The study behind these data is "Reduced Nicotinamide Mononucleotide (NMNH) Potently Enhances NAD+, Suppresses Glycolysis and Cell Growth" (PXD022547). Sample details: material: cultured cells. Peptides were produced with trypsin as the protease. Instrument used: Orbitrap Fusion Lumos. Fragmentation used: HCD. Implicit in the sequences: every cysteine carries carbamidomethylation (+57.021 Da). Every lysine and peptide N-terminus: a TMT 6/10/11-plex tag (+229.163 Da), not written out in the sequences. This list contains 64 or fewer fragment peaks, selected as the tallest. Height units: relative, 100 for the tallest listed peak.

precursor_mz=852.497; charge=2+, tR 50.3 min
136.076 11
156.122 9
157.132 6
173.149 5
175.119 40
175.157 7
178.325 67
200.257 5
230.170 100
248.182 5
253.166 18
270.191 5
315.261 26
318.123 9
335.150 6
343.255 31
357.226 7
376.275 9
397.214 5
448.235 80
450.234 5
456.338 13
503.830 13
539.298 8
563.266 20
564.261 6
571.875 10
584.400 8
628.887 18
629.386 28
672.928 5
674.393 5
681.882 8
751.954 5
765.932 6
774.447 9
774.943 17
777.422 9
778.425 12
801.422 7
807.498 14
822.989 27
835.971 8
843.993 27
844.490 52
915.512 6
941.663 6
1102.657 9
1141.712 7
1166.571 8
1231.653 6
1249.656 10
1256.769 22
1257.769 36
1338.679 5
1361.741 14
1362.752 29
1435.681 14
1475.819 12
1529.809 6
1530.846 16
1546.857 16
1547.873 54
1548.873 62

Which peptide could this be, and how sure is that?
ILQKAEDLCR
Estimated probability: 0.99

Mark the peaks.
175.119: y1+ | 335.150: y2+ | 448.235: y3+ | 563.266: y4+ | 1361.741: y9+ | 343.255: b1+ | 456.338: b2+ | 584.400: b3+ | 941.663: b4+ | 1256.769: b7+ | 628.887: b7++ | 318.123: y2-NH3+ | 1231.653: y8-NH3+ | 315.261: a1+ | 843.993: prec-NH3++ | 230.170: tag ion | 629.386: b7++ iso1 | 844.490: prec-NH3++ iso1